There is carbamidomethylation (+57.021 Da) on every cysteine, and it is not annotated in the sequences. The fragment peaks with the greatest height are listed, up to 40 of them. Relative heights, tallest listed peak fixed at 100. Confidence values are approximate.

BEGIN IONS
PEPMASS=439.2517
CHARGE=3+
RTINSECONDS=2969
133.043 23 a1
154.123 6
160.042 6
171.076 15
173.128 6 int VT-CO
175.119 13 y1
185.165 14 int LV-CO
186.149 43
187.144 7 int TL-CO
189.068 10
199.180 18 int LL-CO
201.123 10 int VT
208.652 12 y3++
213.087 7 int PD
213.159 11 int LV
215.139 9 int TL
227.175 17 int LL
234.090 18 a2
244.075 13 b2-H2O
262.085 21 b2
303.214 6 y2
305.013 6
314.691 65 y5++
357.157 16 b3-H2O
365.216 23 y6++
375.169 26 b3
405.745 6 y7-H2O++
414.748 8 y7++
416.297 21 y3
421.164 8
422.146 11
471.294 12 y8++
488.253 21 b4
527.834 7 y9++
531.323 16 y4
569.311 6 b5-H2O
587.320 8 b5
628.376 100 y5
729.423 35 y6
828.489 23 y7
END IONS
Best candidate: CTLLVTPDLKR 99%
Share of listed intensity explained: 85%
Species: Mus musculus
Precursor neutral mass: 1314.733 Da
Residues whose order the peaks leave open: C1-T2

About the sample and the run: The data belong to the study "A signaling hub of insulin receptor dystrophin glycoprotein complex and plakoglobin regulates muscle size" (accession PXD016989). The origin of the sample is Mus musculus. Sample details: extract: anion exchange (Resource Q) protein complex fraction, SDS-PAGE lane in-gel digest. Protein cleavage by trypsin. The spectra come from Q Exactive, and fragmentation was by HCD.